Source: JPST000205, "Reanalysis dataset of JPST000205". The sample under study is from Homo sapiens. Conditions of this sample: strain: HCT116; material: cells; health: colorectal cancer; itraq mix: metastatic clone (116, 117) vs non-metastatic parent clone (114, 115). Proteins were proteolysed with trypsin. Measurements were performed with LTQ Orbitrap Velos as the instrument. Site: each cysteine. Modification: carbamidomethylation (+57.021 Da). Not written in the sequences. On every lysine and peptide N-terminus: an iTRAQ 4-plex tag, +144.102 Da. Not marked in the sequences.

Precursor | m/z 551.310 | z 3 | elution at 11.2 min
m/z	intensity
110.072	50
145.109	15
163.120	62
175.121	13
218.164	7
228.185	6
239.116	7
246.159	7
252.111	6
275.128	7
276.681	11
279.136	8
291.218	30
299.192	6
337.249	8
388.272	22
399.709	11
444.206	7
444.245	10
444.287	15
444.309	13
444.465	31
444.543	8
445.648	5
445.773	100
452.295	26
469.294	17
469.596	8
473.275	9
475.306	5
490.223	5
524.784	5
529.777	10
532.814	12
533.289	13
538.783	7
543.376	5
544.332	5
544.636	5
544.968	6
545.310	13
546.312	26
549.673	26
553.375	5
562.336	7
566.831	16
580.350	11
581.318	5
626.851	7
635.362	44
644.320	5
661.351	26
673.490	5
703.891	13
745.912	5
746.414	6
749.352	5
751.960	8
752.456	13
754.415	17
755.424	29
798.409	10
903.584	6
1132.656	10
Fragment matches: y1 at 291.218; y4 at 673.490; y4^2 at 337.249; y6 at 903.584; y6^2 at 452.295; y8 at 1132.656; y8^2 at 566.831; y9^2 at 635.362; y10^2 at 703.891; y10^3 at 469.596; b1 at 246.159; b5 at 749.352; b7^2 at 490.223; y3-17 at 543.376; y9-17^2 at 626.851; a1 at 218.164; precursor-18^3 at 545.310; H immonium at 110.072; whole tag at 145.109
Top hit: THHNDTELIRK
Conf.: 99%
Modifications: only the fixed ones
Calculated mass: 1650.9045 Da
Bond coverage: 6 of 10
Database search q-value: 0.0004
From protein: GMP synthase [glutamine-hydrolyzing] (GMPS, P49915)
Protein's organism: Homo sapiens
Order not shown by the fragments: N4-D5, T6-E7, L8-R10